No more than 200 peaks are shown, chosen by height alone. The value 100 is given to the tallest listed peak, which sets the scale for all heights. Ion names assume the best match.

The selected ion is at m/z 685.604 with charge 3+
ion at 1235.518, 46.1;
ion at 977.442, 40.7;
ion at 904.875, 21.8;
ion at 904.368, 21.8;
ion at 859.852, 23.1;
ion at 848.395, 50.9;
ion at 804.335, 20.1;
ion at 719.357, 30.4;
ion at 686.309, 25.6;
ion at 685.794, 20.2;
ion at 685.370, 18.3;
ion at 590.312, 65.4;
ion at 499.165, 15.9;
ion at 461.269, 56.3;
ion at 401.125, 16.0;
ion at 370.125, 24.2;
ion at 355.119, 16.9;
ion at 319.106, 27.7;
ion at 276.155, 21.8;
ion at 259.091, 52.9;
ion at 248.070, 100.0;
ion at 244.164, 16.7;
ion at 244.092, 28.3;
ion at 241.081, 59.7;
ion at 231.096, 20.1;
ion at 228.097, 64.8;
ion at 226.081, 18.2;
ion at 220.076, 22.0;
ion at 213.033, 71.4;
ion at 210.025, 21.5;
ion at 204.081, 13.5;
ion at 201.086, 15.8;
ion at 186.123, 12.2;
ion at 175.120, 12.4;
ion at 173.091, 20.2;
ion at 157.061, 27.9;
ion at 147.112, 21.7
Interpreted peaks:
| m/z | ion |
|---|---|
| 147.112 | y1+ |
| 276.155 | y2+ |
| 461.269 | y4+ |
| 590.312 | y5+ |
| 719.357 | y6+ |
| 848.395 | y7+ |
| 977.442 | y8+ |
| 1235.518 | y10+ |
| 804.335 | y13++ |
| 904.368 | y15++ |
| 248.070 | b2+ |
| 319.106 | b3+ |
| 859.852 | y14-H2O++ |
| 220.076 | a2+ |
| 173.091 | internal AE-CO |
| 186.123 | internal GK |
| 201.086 | internal AE |
| 226.081 | internal EN-H2O |
| 231.096 | internal EE-CO |
| 241.081 | internal EE-H2O |
| 244.092 | internal EN |
| 259.091 | internal EE |
| 904.875 | y15++ 13C |
Match: SC[Carbamidomethyl]AENEEEEEEEEGKEK (99%)
Calculated monoisotopic mass: 2053.7906 Da | Precursor neutral mass: 2053.790 Da | Order not fixed by the main ion series: S1-C2, N5-E7, G14-K15

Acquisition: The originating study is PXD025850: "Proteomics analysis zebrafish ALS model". The sample comes from Danio rerio. Larvae lysed, TCA/acetone precipitation, urea, DTT reduction, iodoacetamide alkylation, trypsin digestion, C18 ZipTip cleanup; Easy-nLC II nanoLC on C18 column coupled to Q Exactive, data-dependent top17, 140 min gradient. Sample conditions: material: whole larvae; time: 6 days post fertilization. Protease used: trypsin. The peptides were measured on Q Exactive.